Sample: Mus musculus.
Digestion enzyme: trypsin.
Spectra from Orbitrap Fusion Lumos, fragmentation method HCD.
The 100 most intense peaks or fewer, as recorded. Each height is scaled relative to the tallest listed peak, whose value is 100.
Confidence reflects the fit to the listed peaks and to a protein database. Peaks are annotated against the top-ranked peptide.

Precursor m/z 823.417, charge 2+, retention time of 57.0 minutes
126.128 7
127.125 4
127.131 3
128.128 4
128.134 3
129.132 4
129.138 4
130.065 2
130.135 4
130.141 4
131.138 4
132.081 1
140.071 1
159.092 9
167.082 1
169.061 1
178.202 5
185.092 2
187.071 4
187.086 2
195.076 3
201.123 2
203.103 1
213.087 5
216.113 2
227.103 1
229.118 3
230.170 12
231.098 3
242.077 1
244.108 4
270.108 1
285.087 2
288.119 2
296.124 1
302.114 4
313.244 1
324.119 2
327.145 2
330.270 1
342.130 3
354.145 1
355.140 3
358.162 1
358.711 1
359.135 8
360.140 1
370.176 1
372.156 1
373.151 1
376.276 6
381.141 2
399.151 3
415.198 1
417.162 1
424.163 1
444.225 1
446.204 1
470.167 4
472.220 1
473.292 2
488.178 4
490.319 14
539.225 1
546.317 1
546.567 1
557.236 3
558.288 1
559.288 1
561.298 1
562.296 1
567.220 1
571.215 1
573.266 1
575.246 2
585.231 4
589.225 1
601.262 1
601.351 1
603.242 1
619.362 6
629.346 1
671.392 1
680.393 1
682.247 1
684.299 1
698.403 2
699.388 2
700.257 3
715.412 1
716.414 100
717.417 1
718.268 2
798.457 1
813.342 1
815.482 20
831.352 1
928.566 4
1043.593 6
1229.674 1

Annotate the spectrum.
tag reporter (126.128) | tag reporter (127.125) | tag reporter (127.131) | tag reporter (128.128) | tag reporter (128.134) | tag reporter (129.132) | tag reporter (129.138) | tag reporter (130.135) | tag reporter (130.141) | tag reporter (131.138) | imm. W (159.092) | internal EG-18 (169.061) | internal EG (187.071) | internal DI-28 (201.123) | a_2 (203.103) | b_2-18 (213.087) | internal GW-28 (216.113) | internal PE (227.103) | internal DI (229.118) | intact tag (230.170) | b_2 (231.098) | internal GW (244.108) | internal TEG-18 (270.108) | internal TEG (288.119) | internal WD (302.114) | b_3-18 (342.130) | internal EGW-18 (355.140) | internal GWD (359.135) | internal GWD isotope (360.140) | internal EGW (373.151) | y_1 (376.276) | b_4-18 (399.151) | internal WDI (415.198) | b_4 (417.162) | internal GWDI (472.220) | y_2-17 (473.292) | internal EGWD (488.178) | y_2 (490.319) | a_5 (575.246) | b_5-18 (585.231) | y_3-18 (601.351) | b_5 (603.242) | y_3 (619.362) | y_4-18 (698.403) | y_4-17 (699.388) | b_6-18 (700.257) | y_4 (716.414) | y_4 isotope (717.417) | b_6 (718.268) | y_5-17 (798.457) | b_7-18 (813.342) | y_5 (815.482) | b_7 (831.352) | y_6 (928.566) | y_7 (1043.593) | y_8 (1229.674)

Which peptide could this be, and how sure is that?
1. ETEGWDIVPENK(tmt), probability 99%

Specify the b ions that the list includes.
b2, b4, b5, b6 and b7.